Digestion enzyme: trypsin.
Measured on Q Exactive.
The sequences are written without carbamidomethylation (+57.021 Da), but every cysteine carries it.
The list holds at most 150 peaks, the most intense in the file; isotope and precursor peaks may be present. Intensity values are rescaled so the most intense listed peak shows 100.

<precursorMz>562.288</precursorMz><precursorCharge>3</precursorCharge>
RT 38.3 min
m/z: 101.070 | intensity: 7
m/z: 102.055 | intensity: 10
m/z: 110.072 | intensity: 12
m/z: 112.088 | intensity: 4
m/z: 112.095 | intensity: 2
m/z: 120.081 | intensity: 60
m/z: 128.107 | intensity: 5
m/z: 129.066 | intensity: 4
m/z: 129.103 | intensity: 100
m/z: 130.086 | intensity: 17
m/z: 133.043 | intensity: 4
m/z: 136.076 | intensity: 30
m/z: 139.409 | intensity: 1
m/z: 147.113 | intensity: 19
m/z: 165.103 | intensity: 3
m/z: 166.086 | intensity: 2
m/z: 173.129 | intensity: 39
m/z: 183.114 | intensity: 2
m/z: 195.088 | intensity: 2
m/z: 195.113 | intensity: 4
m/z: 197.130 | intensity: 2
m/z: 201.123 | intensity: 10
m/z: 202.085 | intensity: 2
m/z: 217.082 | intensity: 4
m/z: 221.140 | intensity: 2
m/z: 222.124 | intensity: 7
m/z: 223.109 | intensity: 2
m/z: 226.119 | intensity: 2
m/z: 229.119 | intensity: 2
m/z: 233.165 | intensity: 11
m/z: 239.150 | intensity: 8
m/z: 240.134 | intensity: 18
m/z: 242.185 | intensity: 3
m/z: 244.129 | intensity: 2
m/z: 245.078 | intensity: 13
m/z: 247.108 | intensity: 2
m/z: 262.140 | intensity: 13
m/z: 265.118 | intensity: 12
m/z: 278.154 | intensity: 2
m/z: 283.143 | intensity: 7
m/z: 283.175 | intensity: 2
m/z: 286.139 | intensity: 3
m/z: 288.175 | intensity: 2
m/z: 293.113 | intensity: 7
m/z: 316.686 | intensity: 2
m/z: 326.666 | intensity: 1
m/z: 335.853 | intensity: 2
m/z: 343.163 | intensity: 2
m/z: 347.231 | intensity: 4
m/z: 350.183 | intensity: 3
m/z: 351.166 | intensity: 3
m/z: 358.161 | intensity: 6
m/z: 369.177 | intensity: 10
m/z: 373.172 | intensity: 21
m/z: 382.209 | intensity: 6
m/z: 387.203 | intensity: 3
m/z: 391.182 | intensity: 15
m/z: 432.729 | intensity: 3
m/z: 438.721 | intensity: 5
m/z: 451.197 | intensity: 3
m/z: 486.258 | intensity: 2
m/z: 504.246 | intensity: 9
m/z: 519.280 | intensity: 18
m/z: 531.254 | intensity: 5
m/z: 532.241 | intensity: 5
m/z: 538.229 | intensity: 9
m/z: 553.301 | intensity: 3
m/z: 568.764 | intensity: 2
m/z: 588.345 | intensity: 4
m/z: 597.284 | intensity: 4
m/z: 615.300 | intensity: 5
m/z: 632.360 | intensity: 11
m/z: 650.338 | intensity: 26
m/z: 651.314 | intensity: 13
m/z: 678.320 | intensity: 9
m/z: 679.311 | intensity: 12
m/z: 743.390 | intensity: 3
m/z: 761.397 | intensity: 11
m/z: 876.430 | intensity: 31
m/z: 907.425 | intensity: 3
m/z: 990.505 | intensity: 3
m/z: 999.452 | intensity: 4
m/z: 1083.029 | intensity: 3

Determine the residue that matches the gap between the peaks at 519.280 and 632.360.
It works out to 113.080, which fits leucine or isoleucine (L/I) (residue mass 113.084).

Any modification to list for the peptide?
No modifications to list.

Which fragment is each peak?
147.113 [y1 +K], 262.140 [y2 +D], 391.182 [y3 +E], 519.280 [y4 +K], 632.360 [y5 +L], 316.686 [y5^2], 761.397 [y6 +E], 876.430 [y7 +D], 438.721 [y7^2], 650.338 [y10^2 +YFI], 129.103 [y1-18], 130.086 [y1-17], 244.129 [y2-18], 373.172 [y3-18], 743.390 [y6-18], 486.258 [y8-18^2], 239.150 [b2-18], 240.134 [b2-17], 369.177 [b3-17], 531.254 [b4-18], 532.241 [b4-17], 678.320 [b5-18], 679.311 [b5-17], 907.425 [b7-17], 101.070 [a1], 201.123 [internal ID-28], 217.082 [internal DE-28], 229.119 [internal ID], 242.185 [internal LK], 245.078 [internal DE], 265.118 [internal EY-28], 293.113 [internal EY], 358.161 [internal IDE], 102.055 [imm. E], 120.081 [imm. F], 136.076 [imm. Y]

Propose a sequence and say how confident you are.
QKEYFIDELKEDK
Conf.: very strong, 99%

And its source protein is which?
Trigger factor (tig, S5ZTX2, Treponema pedis), residues 415 to 427.

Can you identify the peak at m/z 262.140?
Ion y2 is the peak at m/z 262.140: the last 2 residues (DK), charge 1+.

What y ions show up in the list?
y1, y2, y3, y4, y5, y6, y7 and y10.